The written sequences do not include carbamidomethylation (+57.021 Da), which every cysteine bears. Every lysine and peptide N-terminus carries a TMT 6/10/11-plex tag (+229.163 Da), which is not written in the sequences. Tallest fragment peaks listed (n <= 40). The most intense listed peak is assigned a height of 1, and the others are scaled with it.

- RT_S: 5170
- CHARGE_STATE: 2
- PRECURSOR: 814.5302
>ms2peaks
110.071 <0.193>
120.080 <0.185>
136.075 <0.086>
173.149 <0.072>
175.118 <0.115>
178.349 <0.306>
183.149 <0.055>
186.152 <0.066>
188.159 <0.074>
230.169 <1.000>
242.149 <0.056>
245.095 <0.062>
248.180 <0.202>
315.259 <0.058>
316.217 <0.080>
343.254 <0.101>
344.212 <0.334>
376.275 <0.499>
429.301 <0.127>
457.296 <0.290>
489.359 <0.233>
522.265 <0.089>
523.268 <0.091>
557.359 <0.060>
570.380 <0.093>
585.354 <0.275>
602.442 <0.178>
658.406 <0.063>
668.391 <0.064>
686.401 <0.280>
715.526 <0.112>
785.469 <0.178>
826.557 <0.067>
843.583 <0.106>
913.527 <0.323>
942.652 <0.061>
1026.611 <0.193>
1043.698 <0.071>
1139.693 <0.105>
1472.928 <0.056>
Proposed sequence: NLQTVQLLIK
Match probability: 99%
Mods: only the fixed ones; Elemental formula: C69[13C]8H136N16[15N]2O19; Calculated monoisotopic mass: 1627.0438 Da; Precursor error: +1.2 ppm; Share of listed intensity explained: 71%; Bonds covered: 9 of 9; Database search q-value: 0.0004; Specificity: one end was not made by the enzyme; Order not shown by the fragments: none
Fragment annotation: 230.169 [tag ion], 242.149 [internal-LQ], 316.217 [a(1)], 344.212 [b(1)], 376.275 [y(1)], 429.301 [a(2)], 457.296 [b(2)], 489.359 [y(2)], 557.359 [a(3)], 585.354 [b(3)], 602.442 [y(3)], 658.406 [a(4)], 668.391 [b(4)-H2O], 686.401 [b(4)], 715.526 [y(4)], 785.469 [b(5)], 826.557 [y(5)-NH3], 843.583 [y(5)], 913.527 [b(6)], 942.652 [y(6)], 1026.611 [b(7)], 1043.698 [y(7)], 1139.693 [b(8)]

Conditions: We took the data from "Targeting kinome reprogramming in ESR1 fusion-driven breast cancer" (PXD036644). The study covers Homo sapiens and Mus musculus. Recorded for this sample: material: patient-derived xenograft tumor; clinical group: ER-positive breast cancer; fraction: 04. Proteins were subjected to digestion with trypsin. Spectra were recorded on LTQ Orbitrap using HCD fragmentation.